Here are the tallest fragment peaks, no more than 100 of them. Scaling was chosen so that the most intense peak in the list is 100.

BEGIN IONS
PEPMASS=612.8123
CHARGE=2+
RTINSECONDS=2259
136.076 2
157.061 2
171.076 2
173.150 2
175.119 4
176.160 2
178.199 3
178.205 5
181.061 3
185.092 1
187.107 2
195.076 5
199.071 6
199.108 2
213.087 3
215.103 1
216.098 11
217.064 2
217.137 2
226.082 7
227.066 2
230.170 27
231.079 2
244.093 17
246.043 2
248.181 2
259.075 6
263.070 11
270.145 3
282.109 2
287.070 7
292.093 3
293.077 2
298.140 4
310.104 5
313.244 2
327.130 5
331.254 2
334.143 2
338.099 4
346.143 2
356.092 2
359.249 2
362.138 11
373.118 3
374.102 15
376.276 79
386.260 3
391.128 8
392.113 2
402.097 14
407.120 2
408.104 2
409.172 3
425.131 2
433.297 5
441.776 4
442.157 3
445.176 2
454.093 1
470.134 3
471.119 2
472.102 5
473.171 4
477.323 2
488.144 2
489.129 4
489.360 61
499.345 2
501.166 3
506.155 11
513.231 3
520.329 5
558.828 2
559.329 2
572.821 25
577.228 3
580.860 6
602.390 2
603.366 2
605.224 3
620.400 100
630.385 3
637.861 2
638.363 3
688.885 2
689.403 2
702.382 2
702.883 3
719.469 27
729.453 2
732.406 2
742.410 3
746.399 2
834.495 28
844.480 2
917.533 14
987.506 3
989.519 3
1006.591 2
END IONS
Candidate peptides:
1) NEM[Oxidation]DVMIK[TMT6plex], 99%
PTMs: oxidation on M3 and a TMT 6/10/11-plex tag on K8
Molecular formula: C48[13C]4H90N11[15N]O17S2
Monoisotopic mass: 1223.6093 Da
Explained intensity: 66%
Bonds covered: 6 of 7
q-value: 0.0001
Species: Mus musculus
Observed mass: 1223.610 Da
Order not fixed by the main ion series: N1-E2
Peak labels: 187.107 internal DV-CO | 215.103 internal DV | 216.098 a_2 | 226.082 b_2-H2O | 227.066 b_2-NH3 | 230.170 tag ion | 244.093 b_2 | 263.070 internal M[Oxidation]D | 327.130 b_3-CH4SO | 346.143 internal DVM | 359.249 y_1-NH3 | 362.138 internal M[Oxidation]DV | 373.118 b_3-H2O | 374.102 b_3-NH3 | 376.276 y_1 | 391.128 b_3 | 392.113 internal EM[Oxidation]D | 442.157 b_4-CH4SO | 488.144 b_4-H2O | 489.129 b_4-NH3 | 489.360 y_2 | 506.155 b_4 | 577.228 a_5 | 602.390 y_3-H2O | 605.224 b_5 | 620.400 y_3 | 719.469 y_4 | 834.495 y_5 | 917.533 y_6-CH4SO

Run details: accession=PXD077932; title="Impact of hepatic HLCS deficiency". Taxonomy: Mus musculus. Conditions of this sample: run type: fraction series; material: liver; genotype: Hlcs floxed; time: 24 h fasted; tmt mix: eGFP-injected control and iCre-injected Hlcs liver knockout; fraction: 6. For digestion, trypsin was used. Instrument and fragmentation method: Orbitrap Fusion Lumos, HCD.